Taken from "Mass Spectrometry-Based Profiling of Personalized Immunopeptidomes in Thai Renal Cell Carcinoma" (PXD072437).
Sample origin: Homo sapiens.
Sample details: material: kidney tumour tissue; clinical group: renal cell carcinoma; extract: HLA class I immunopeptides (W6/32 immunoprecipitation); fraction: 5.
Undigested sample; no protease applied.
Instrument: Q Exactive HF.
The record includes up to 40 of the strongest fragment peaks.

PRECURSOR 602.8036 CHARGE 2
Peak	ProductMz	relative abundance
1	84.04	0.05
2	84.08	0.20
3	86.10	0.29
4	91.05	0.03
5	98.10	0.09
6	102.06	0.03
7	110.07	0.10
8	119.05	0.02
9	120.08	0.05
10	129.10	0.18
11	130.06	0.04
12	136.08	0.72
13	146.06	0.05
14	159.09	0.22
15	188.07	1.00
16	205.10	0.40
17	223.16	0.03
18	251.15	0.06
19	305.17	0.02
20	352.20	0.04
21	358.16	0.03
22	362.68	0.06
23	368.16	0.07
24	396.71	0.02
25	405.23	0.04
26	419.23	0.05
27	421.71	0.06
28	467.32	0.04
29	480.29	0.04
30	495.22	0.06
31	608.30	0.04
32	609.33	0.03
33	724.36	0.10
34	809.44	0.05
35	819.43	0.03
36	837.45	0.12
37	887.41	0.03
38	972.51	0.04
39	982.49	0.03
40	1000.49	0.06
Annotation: y1 +W (205.10), y2 +Y (368.16), b4 (480.29), b5 +E (609.33), b5 2+ (305.17), b6 +D (724.36), b6 2+ (362.68), b7 +L (837.45), b7 2+ (419.23), b8 +Y (1000.49), b7-H2O (819.43), b8-H2O (982.49), a8 (972.51), int HL-CO (223.16), int HL (251.15), int THL (352.20), int LED (358.16), int HLED (495.22), Imm-E-H2O (84.04), Imm-K-NH3 (84.08), Imm-L/I (86.10), Imm-E (102.06), Imm-H (110.07), Imm-Y (136.08), Imm-W (159.09)
Best hit: KTHLEDLYW
Estimated confidence: firm
Modifications: none; Molecular formula: C57H81N13O16; Theoretical neutral mass: 1203.5924 Da; Precursor error: +0.2 ppm; Bond coverage: 5 of 8; Protein: Transcription factor MafB (MAFB, Q9Y5Q3); Protein positions: 79-87; Organism: Homo sapiens; Precursor neutral mass: 1203.593 Da